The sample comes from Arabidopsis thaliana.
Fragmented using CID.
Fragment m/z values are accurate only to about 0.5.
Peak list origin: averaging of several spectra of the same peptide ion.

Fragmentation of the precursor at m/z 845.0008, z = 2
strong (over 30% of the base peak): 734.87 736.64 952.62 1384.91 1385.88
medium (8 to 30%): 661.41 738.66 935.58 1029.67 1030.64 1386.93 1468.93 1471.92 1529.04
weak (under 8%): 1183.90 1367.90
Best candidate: (+304.21)-K(+304.21)EYPGAFIR [90%]
PTMs: an iTRAQ 8-plex tag on the N-terminus and an iTRAQ 8-plex tag on K1
Elemental formula: C65[13C]14H125N19[15N]2O19
Theoretical neutral mass: 1687.9871 Da
Residues whose order the peaks leave open: E2-Y3, P4-G5, A6-R9
Annotation: {"y8": 952.62, "b3": 1029.67, "b5": 1183.90, "y8-NH3": 935.58, "b7-NH3": 1384.91, "b3 13C": 1030.64, "b7-NH3 13C": 1385.88}